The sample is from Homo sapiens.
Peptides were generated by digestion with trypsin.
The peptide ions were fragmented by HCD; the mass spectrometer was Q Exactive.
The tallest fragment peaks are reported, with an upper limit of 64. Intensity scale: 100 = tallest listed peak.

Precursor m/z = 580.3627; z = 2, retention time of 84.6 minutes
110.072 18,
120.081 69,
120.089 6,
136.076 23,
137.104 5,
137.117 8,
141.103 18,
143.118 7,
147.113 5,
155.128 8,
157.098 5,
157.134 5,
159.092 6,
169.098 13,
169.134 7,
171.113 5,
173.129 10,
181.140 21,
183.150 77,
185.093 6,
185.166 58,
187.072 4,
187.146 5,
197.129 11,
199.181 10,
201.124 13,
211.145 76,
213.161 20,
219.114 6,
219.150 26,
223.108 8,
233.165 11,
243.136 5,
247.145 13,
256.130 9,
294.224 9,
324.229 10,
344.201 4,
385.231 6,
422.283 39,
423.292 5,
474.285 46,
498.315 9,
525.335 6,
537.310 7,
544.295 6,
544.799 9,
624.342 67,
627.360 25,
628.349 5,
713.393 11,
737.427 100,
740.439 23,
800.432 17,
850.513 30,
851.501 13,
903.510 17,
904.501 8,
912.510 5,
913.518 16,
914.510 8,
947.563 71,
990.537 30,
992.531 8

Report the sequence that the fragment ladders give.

With a charge of 2+, the precursor at m/z 580.3627 amounts to 1158.711 Da as a neutral molecule.

The y-ion series, read from the C-terminus, with a start of 19.018 (water plus a proton):
y1 181.140: +162.122 = R(+6.02)
y2 294.224: +113.084 = L/I
y? 422.283: +128.059 = possibly Q, or A + G
y? 537.310: +115.027 = D
y? 624.342: +87.032 = S
y? 737.427: +113.085 = L/I
y? 850.513: +113.086 = L/I
y? 947.563: +97.050 = P
Subtracting the last y ion from MH+: 212.16 = possibly L/I + V

The steps fix (212.16 Da)PLLSD(128.059 Da)LR[+6.0201], where a mass stands for residues that they leave open. I and L are not distinguished.

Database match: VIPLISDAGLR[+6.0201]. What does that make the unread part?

Gap 212.16 -> VI (212.152)
Gap 128.059 -> AG (128.059)
Calculated mass 1158.707 Da; observed 1158.711 Da.

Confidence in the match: 0.99
Peak assignments:
m/z 181.140: y1
m/z 185.166: a2
m/z 213.161: b2
m/z 294.224: y2
m/z 324.229: IPL internal
m/z 422.283: y4
m/z 474.285: y9^2
m/z 537.310: y5
m/z 624.342: y6
m/z 737.427: y7
m/z 850.513: y8
m/z 947.563: y9